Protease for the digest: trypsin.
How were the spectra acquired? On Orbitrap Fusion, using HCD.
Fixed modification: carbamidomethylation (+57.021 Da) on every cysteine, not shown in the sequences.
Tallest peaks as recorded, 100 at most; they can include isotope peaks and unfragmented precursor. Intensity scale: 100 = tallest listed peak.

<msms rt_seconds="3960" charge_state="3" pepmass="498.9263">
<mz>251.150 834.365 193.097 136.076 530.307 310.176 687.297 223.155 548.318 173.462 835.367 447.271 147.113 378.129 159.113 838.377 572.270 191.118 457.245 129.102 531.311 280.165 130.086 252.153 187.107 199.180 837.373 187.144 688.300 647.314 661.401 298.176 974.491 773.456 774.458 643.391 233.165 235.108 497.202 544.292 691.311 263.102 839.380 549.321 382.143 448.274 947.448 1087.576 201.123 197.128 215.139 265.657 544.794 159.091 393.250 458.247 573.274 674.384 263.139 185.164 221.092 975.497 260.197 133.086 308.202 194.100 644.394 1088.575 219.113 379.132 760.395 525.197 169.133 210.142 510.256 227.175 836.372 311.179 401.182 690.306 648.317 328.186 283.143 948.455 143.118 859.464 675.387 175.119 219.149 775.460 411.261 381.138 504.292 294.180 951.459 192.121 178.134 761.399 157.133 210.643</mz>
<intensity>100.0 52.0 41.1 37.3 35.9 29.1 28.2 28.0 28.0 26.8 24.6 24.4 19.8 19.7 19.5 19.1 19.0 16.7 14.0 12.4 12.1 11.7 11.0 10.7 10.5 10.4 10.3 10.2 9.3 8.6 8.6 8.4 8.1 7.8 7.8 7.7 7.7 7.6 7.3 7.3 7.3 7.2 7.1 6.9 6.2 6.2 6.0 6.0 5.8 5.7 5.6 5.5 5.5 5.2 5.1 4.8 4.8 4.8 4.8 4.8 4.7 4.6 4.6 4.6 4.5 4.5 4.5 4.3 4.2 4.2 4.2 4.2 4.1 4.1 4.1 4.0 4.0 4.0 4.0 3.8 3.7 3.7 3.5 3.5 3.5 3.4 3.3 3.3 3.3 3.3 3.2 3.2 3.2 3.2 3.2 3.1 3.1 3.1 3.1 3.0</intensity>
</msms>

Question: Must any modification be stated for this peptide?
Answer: No, there is none to report.

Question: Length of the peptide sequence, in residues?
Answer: The peptide is 12 residues long.

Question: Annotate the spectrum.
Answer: y1 +K 147.113; y2 +Y 310.176; y3 +F 457.245; y4 +D 572.270; y5 +D 687.297; y6 +F 834.365; y7 +I 947.448; b2 +HL 251.150; b4 +PV 447.271; b5 +T 548.318; b6 +I 661.401; y1-H2O 129.102; y1-NH3 130.086; b5-H2O 530.307; b5-H2O++ 265.657; b6-H2O 643.391; a2 223.155; int. PV-CO 169.133; int. TI-CO 187.144; int. PV 197.128; int. VT 201.123; int. TI 215.139; int. FD-CO 235.108; int. FD 263.102; int. PVT-H2O 280.165; int. PVT 298.176; int. FDD 378.129; int. LPVT 411.261; int. FDDF 525.197; imm Y 136.076; b2 iso1 252.153; y2 iso1 311.179; int. FDD iso1 379.132; b4 iso1 448.274; y3 iso1 458.247; b5-H2O iso1 531.311; b5 iso1 549.321; y4 iso1 573.274; b6-H2O iso1 644.394; y5 iso1 688.300; y6 iso1 835.367; y6 iso2 836.372; y7 iso1 948.455

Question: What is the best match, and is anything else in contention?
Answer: HLPVTIFDDFYK [very strong, 99%]

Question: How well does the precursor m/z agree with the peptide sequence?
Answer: The deviation from the calculated m/z of 498.9258 is +1.1 ppm.

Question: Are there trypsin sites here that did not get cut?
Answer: No missed cleavages.